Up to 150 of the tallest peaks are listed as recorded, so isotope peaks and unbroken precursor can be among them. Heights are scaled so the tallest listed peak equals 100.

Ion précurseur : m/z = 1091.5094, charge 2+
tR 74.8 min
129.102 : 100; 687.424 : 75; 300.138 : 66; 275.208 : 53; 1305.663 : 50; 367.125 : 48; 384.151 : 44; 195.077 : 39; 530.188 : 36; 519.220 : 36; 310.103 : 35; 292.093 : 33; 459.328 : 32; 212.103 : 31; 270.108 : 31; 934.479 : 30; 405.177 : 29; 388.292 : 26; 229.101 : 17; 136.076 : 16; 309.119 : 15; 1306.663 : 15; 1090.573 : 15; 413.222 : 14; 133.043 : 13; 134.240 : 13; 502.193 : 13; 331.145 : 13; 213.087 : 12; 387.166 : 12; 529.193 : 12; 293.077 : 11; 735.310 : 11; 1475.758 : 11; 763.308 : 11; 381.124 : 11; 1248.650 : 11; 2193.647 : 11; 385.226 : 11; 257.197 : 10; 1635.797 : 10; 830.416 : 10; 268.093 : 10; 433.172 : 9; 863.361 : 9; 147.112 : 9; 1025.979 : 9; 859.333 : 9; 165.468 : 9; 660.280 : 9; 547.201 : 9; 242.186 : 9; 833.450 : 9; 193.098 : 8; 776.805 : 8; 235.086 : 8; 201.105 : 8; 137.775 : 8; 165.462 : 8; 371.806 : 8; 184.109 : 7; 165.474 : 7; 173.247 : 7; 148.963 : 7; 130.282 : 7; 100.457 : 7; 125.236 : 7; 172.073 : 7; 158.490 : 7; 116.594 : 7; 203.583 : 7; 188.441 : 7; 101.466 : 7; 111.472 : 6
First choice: NPDGYC(cam)GLGGTGVSC(cam)PMAIKK
Conf.: 99%
Next best: none
Modified residues: carbamidomethylation on C6 and carbamidomethylation on C15
Elemental formula: C91H148N26O30S3
Calculated mass: 2181.0017 Da
Error: +1.2 ppm
Backbone bonds with an ion: 12 of 20
Species: Mus musculus
Order not fixed by the main ion series: N1-P2, D3-G4, G7-L8, G10-V13, S14-C15, P16-M17
Peak labels: 147.112 (y1); 275.208 (y2); 388.292 (y3); 459.328 (y4); 687.424 (y6); 934.479 (y8); 1248.650 (y12); 1305.663 (y13); 1475.758 (y15); 1635.797 (y16); 212.103 (b2); 384.151 (b4); 129.102 (y1-H2O); 257.197 (y2-H2O); 1025.979 (y20-NH3++); 195.077 (b2-NH3); 309.119 (b3-H2O); 310.103 (b3-NH3); 367.125 (b4-NH3); 530.188 (b5-NH3); 859.333 (b8-H2O); 184.109 (a2); 201.105 (internal PM-CO); 213.087 (internal PD); 229.101 (internal PM); 242.186 (internal IK); 270.108 (internal PDG); 300.138 (internal PMA); 331.145 (internal C(cam)GL); 381.124 (internal GYC(cam)); 413.222 (internal PMAI); 433.172 (internal PDGY); 133.043 (Imm-C(cam)); 136.076 (Imm-Y); 1306.663 (y13 isotope)

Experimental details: The sample was sourced from Mus musculus. Conditions of this sample: fraction: SAX fraction pH 11. The protein sample was treated with trypsin for digestion. Fragmentation was carried out by HCD.